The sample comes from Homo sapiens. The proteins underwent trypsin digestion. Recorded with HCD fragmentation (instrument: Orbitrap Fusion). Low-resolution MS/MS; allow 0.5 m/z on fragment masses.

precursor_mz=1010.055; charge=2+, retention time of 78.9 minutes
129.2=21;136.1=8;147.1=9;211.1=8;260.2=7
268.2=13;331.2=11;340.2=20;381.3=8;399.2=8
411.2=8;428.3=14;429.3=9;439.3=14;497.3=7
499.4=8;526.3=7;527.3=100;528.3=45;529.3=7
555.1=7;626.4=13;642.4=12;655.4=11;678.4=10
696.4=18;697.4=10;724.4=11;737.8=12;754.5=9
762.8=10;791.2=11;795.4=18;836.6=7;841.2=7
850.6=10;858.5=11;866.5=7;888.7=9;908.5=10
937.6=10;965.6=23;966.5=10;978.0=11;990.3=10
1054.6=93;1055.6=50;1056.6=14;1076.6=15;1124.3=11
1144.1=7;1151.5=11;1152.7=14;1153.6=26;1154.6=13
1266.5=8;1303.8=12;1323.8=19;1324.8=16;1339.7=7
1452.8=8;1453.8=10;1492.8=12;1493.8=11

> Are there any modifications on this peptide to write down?
Yes. Modification list: cyclisation to pyroglutamate on the N-terminus.

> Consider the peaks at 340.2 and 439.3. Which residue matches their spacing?
Taking the difference yields 99.1, in agreement with valine (V), residue mass 99.1.

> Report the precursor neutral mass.
2018.095 Da, calculated as (m/z − 1.00728) × 2.

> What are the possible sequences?
1) [Gln->pyro-Glu]-QVEVKEGLVPVSEDPVAIK, probability 99%

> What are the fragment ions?
147.1	y1
260.2	y2
331.2	y3
527.3	y5
642.4	y6
858.5	y8
1054.6	y10
1153.6	y11
1323.8	y13
1452.8	y14
791.2	y15(2+)
211.1	b2
340.2	b3
439.3	b4
696.4	b6
866.5	b8
965.6	b9
1492.8	b14
795.4	b15(2+)
129.2	y1-18
678.4	b6-18
411.2	a4
528.3	y5+i
697.4	b6+i
966.5	b9+i
1055.6	y10+i
1154.6	y11+i
1324.8	y13+i
1493.8	b14+i

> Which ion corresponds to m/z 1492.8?
m/z: 1492.8 | Ion: b14 | Description: the first 14 residues (QVEVKEGLVPVSED), charge 1+

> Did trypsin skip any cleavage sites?
Yes, 1; the enzyme did not cut after K5.

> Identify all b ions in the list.
b2, b3, b4, b6, b8, b9, b14 and b15.